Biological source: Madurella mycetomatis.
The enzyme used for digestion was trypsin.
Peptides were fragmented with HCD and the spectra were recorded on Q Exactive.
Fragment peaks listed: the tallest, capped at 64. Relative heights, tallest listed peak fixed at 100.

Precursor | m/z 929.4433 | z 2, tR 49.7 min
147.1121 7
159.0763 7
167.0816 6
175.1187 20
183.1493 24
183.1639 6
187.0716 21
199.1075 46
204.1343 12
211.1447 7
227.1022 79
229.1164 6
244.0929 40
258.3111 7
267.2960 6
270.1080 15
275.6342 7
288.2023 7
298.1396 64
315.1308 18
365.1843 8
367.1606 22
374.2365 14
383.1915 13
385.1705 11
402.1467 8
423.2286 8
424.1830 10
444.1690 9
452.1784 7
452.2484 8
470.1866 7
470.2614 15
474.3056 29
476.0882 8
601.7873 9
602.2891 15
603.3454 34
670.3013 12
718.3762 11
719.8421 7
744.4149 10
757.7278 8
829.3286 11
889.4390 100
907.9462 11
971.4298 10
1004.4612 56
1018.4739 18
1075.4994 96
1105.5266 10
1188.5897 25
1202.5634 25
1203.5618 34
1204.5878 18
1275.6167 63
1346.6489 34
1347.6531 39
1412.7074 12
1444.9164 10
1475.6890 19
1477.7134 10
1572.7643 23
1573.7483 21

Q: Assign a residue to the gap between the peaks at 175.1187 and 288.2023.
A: With a residue mass of 113.0841, leucine or isoleucine (L/I) matches the gap of 113.0836.

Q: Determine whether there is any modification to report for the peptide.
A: No, there is none to report.

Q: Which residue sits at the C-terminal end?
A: R, that is, arginine.

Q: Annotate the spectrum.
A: y1 +R at 175.1187, y2 +L at 288.2023, y4 +SV at 474.3056, y5 +E at 603.3454, y6 +D at 718.3762, y8 +GN at 889.4390, y9 +D at 1004.4612, y10 +A at 1075.4994, y11 +L at 1188.5897, y12 +S at 1275.6167, y13 +A at 1346.6489, y14 +E at 1475.6890, y15 +P at 1572.7643, b4 at 383.1915, b7 +EAS at 670.3013, b4-18 at 365.1843, internal-AS at 159.0763, internal-IP-28 at 183.1493, internal-AD at 187.0716, internal-PE-28 at 199.1075, internal-IP at 211.1447, internal-PE at 227.1022, internal-DI at 229.1164, internal-ADG at 244.0929, internal-PEA at 298.1396, internal-PEAS at 385.1705, y13 isotope at 1347.6531

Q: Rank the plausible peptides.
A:
1. GDIPEASLADGNDESVLR: 0.99

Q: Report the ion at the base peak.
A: The peak at m/z 889.4390 is y8: the last 8 residues (GNDESVLR), charge 1+.

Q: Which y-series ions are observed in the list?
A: y1, y2, y4, y5, y6, y8, y9, y10, y11, y12, y13, y14 and y15.